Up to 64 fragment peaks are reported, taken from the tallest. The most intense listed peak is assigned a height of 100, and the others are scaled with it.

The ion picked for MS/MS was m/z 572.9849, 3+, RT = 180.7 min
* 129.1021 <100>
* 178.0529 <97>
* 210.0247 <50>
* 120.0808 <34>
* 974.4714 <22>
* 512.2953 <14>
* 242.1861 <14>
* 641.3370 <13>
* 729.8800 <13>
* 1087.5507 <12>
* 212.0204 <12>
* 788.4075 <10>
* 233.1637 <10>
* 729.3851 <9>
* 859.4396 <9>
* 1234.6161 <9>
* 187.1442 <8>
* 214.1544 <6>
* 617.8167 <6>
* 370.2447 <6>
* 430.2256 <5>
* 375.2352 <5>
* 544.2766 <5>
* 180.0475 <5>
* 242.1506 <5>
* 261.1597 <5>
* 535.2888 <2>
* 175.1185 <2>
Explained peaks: 120.0808: immonium F, 175.1185: y1, 214.1544: internal QL-CO, 233.1637: b4-H2O 2+, 242.1506: internal QL, 242.1861: b2, 261.1597: internal LF, 370.2447: b3, 375.2352: y3, 430.2256: y7 2+, 512.2953: y4, 535.2888: y13 3+, 544.2766: y9 2+, 617.8167: y10 2+, 641.3370: y5, 729.3851: y12-H2O 2+, 729.8800: y12-NH3 2+, 788.4075: y6, 859.4396: y7, 974.4714: y8, 1087.5507: y9, 1234.6161: y10
Best match: LKQLFLDAFEHSLR [very high, 99%]
Modified residues: none | Monoisotopic mass: 1715.9359 Da | Mass error: -1.8 ppm | Intensity explained: 44% | Species: Pseudomonas putida | Residues the ladder does not order: S12-L13

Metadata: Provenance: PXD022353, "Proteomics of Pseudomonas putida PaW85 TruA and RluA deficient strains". The sample is from Pseudomonas putida KT2440. Digested with trypsin. Instrument used: LTQ Orbitrap XL.